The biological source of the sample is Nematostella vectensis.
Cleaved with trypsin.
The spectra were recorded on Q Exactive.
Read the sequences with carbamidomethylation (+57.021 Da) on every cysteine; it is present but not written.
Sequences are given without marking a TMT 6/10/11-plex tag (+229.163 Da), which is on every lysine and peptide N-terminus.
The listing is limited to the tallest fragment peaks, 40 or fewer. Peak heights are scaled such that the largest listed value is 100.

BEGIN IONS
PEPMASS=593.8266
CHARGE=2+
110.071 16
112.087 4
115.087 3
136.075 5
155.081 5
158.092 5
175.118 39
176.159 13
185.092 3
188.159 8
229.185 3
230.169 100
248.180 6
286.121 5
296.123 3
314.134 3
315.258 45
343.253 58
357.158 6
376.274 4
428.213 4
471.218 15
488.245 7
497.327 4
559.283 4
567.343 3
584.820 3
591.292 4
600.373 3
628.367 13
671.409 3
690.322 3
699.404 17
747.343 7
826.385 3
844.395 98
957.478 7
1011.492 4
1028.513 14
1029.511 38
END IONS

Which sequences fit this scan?
#1 LPGMAPSER | confident

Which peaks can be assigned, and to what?
112.09 R-NH3 immonium, 155.08 int PG, 158.09 y1-NH3, 175.12 y1, 185.09 int PS, 230.17 tag ion, 286.12 int PGM, 296.12 int PSE-H2O, 314.13 int PSE, 315.26 a1, 343.25 b1, 357.16 int PGMA, 471.22 y4-NH3, 488.25 y4, 497.33 b3, 559.28 y5, 584.82 precursor-H2O²⁺, 600.37 a4, 628.37 b4, 671.41 a5, 690.32 y6, 699.40 b5, 747.34 y7, 826.39 y8-H2O, 844.40 y8

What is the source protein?
Acyl-CoA dehydrogenase family member 11 (NEMVEDRAFT_v1g164768, A7S026), residues 126 to 134.

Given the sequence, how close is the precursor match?
The calculated value is m/z 593.8262, and the resulting error is +0.6 ppm.

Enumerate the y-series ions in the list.
y1, y4, y5, y6, y7 and y8.